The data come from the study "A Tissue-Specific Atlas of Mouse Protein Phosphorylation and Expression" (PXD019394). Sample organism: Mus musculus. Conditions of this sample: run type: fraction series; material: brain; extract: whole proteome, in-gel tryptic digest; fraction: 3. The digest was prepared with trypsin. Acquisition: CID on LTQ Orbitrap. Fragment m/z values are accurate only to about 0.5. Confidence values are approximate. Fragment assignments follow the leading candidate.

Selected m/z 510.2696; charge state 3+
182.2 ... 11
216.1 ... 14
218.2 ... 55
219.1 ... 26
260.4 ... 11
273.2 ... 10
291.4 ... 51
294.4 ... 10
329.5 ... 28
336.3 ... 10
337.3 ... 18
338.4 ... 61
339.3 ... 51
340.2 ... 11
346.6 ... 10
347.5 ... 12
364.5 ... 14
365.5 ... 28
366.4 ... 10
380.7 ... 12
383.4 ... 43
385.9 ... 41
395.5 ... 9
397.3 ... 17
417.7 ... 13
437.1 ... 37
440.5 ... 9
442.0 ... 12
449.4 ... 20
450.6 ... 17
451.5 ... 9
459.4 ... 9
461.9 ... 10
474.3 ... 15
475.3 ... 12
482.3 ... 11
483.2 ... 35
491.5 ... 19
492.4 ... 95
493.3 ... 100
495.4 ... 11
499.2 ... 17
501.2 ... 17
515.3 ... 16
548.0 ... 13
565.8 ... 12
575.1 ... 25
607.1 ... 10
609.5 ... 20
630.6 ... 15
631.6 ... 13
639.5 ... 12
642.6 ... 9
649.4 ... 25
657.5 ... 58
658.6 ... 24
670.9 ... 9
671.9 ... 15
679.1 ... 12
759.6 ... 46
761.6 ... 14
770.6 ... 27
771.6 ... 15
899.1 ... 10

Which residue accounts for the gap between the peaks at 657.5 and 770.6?
Delta = 113.1; match: leucine or isoleucine (L/I) (residue mass 113.1).

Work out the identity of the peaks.
* 294.4 = y2
* 657.5 = y5
* 329.5 = y5 2+
* 770.6 = y6
* 385.9 = y6 2+
* 607.1 = y10 2+
* 670.9 = y11 2+
* 759.6 = b7
* 437.1 = b8 2+
* 575.1 = b10 2+
* 639.5 = y5-H2O
* 658.6 = y5 M+1
* 771.6 = y6 M+1

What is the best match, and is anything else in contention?
STQSLIELFESFK
Assignment confidence: 98%

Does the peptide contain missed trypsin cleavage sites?
No missed cleavages.

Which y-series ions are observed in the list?
y2, y5, y6, y10 and y11.

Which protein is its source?
Clathrin heavy chain 1 (Cltc, Q68FD5), residues 694 to 706 (other genes whose proteins hold it: 1).